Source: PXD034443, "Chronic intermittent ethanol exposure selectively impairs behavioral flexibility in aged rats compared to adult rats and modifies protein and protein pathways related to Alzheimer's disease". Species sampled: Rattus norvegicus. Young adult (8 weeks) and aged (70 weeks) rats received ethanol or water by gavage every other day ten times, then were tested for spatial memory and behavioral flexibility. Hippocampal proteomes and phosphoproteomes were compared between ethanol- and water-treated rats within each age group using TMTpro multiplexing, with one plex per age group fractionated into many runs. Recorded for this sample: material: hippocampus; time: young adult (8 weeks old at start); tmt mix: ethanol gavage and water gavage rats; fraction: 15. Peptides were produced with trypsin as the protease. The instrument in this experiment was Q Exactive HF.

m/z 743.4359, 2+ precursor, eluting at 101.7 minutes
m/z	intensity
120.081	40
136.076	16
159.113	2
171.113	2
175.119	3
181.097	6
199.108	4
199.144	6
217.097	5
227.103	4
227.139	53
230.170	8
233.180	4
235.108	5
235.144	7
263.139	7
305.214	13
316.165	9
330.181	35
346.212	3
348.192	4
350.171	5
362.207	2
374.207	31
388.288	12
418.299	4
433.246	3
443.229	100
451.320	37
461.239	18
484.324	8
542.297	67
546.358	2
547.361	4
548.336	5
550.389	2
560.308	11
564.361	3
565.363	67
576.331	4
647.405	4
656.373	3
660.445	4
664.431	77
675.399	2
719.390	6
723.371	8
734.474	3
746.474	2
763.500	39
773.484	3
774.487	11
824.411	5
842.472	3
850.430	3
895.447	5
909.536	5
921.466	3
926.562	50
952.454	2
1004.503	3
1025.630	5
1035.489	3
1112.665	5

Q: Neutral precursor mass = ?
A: Mass (neutral) 1484.857 Da, computed as (m/z − 1.00728) × 2.

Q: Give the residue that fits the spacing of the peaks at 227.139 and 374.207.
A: gap=147.068; residue=phenylalanine (F); residue mass=147.068

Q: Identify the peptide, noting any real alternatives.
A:
  (ac)-AIFSVYVVNK(tmtpro), probability 99%

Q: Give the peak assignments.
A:
451.320 → y1
565.363 → y2
664.431 → y3
763.500 → y4
926.562 → y5
1025.630 → y6
1112.665 → y7
227.139 → b2
374.207 → b3
461.239 → b4
560.308 → b5
723.371 → b6
548.336 → y2-NH3
647.405 → y3-NH3
746.474 → y4-NH3
909.536 → y5-NH3
443.229 → b4-H2O
542.297 → b5-H2O
199.144 → a2
346.212 → a3
433.246 → a4
217.097 → int. FS-H2O
235.108 → int. FS
235.144 → int. VY-CO
263.139 → int. VY
330.181 → int. IFS-H2O
348.192 → int. IFS
350.171 → int. SVY
362.207 → int. VYV
120.081 → imm. F
136.076 → imm. Y
305.214 → intact tag

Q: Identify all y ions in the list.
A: y1, y2, y3, y4, y5, y6 and y7.

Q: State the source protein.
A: Trafficking protein particle complex subunit 4 (Trappc4, Q69BT7), residues 2 to 11 (other genes whose proteins hold it: 1).

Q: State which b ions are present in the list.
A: b2, b3, b4, b5 and b6.